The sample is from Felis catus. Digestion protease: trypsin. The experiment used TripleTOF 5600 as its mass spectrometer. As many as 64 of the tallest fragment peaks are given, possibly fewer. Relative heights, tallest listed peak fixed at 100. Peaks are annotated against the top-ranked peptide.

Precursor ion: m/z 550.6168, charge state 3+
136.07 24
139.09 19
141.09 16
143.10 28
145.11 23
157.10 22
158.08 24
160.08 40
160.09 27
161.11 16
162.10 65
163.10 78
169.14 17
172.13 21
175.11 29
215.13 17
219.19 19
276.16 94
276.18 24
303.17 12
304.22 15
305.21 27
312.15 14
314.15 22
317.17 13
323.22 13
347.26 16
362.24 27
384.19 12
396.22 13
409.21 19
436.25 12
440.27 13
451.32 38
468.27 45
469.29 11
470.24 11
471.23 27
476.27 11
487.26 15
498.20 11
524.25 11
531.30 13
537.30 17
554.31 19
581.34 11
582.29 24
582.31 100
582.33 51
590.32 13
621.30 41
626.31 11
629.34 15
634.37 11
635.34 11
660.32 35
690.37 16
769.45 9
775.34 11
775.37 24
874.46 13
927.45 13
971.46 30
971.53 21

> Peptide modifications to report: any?
Modified: yes (an iTRAQ 8-plex tag on the N-terminus).

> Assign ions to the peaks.
276.16 (y2), 660.32 (y6), 775.37 (y7), 971.46 (y9), 468.27 (b1), 582.31 (b2), 440.27 (a1), 554.31 (a2), 312.15 (internal PVD), 136.07 (immonium Y), 305.21 (intact tag)

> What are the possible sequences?
[iTRAQ8plex]-YNPPVDATPDTR
Assignment confidence: firm

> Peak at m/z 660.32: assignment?
m/z 660.32 is labelled y6, which refers to the last 6 residues (ATPDTR), charge 1+.